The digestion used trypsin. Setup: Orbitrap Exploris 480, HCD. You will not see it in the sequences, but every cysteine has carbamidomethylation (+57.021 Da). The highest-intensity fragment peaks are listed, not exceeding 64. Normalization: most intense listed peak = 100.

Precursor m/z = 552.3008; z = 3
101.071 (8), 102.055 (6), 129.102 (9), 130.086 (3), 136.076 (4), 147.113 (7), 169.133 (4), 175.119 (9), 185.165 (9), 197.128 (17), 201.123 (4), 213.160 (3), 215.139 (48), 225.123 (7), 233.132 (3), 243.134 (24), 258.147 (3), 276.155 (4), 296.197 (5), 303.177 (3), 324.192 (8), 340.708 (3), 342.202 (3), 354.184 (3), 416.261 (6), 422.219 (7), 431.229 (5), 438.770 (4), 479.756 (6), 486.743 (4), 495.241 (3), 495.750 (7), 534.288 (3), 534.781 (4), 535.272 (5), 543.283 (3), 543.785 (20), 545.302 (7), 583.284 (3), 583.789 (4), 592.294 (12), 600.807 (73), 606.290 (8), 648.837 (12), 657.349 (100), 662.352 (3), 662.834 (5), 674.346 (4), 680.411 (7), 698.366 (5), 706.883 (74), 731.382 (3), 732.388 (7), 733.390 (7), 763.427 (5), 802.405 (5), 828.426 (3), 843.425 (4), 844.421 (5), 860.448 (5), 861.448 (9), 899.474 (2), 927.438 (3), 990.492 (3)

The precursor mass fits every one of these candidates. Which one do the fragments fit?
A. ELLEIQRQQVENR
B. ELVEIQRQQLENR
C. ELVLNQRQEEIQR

C

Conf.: 0.99
Fragment ions:
101.07,imm. Q
102.06,a1
175.12,y1
185.17,int LV-CO
213.16,int LV
215.14,a2
225.12,b2-H2O
243.13,b2
303.18,y2
324.19,b3-H2O
342.20,b3
416.26,y3
479.76,y7^2
534.78,y8-H2O^2
535.27,y8-NH3^2
543.79,y8^2
545.30,y4
592.29,y9-NH3^2
600.81,y9^2
648.84,y10-NH3^2
657.35,y10^2
674.35,y5
698.37,y11-NH3^2
706.88,y11^2
763.43,y12^2
802.41,y6